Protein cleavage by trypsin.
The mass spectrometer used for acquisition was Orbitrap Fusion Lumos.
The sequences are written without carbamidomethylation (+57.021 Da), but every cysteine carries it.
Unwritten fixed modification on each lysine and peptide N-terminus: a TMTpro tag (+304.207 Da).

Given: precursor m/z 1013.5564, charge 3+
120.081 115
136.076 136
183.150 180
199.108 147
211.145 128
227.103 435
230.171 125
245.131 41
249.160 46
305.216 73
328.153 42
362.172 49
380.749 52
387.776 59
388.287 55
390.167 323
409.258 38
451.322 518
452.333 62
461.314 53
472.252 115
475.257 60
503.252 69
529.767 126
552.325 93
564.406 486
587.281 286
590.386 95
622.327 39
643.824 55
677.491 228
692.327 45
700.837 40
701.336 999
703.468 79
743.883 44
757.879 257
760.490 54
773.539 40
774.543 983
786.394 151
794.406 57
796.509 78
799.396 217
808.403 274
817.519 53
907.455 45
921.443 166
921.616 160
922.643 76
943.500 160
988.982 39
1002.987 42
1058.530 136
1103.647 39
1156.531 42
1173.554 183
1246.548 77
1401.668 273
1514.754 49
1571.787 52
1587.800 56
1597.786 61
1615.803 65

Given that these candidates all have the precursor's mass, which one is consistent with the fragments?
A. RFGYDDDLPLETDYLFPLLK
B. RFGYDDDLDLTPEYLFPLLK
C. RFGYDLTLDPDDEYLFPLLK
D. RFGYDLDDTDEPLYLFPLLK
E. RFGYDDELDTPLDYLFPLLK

It's B: RFGYDDDLDLTPEYLFPLLK.

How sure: 0.99
Assignments: b9²⁺ at 701.336, y4 at 774.543, y1 at 451.322, y2 at 564.406, int PE at 227.103, int PEY at 390.167, b7²⁺ at 587.281, b11²⁺ at 808.403, b9 at 1401.668, b10²⁺ at 757.879, y3 at 677.491, b11-H2O²⁺ at 799.396, b7 at 1173.554, int PL-CO at 183.150, b13²⁺ at 921.443, b5 at 943.500, y5 at 921.616, int TP at 199.108, b6 at 1058.530, immonium Y at 136.076, int PL at 211.145, b6²⁺ at 529.767, b5²⁺ at 472.252, immonium F at 120.081, whole tag at 305.216, int PEYL at 503.252, b11 at 1615.803, b11-H2O at 1597.786, y4²⁺ at 387.776, a11 at 1587.800, b8²⁺ at 643.824, b1 at 461.314, b10 at 1514.754, b9-H2O²⁺ at 692.327, b14²⁺ at 1002.987, b7-NH3 at 1156.531, int TPE at 328.153, int FP at 245.131
Looks chimeric with: LATLGGSQALGLDSEIGNFEVGKEFDALLINPR (4+), giving b3 at 590.386, b4 at 703.468, b5 at 760.490, y7 at 796.509, b6 at 817.519, b9 at 1103.647